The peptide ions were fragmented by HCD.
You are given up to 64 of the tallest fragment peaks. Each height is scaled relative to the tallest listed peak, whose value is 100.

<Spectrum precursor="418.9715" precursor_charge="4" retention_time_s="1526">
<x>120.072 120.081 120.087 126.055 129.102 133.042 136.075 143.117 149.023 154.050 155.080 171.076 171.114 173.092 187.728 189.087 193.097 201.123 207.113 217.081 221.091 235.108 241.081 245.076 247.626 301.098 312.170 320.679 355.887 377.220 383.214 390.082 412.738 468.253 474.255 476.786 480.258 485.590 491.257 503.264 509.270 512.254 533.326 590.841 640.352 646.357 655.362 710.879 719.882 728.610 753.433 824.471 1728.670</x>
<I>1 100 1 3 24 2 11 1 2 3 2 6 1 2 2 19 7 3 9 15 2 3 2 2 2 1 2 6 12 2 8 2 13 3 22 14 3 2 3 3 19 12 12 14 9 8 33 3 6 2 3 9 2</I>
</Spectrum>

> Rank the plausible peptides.
FSEEDLKAIKEHRA [confident, 99%]

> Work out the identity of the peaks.
120.081: Imm-F
189.087: int(SE-CO)
207.113: a2
217.081: int(SE)
235.108: b2
245.076: int(ED)
247.626: y4-H2O(2+)
320.679: y5(2+)
355.887: y9(3+)
377.220: y6(2+)
383.214: y3
412.738: y7(2+)
476.786: y8(2+)
480.258: y12(3+)
509.270: y13(3+)
512.254: y4
533.326: y9(2+)
590.841: y10(2+)
640.352: y5
646.357: y11-H2O(2+)
655.362: y11(2+)
710.879: y12-H2O(2+)
719.882: y12(2+)
753.433: y6
824.471: y7

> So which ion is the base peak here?
m/z 120.081 is Imm-F: the immonium ion of phenylalanine.

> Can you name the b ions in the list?
b2.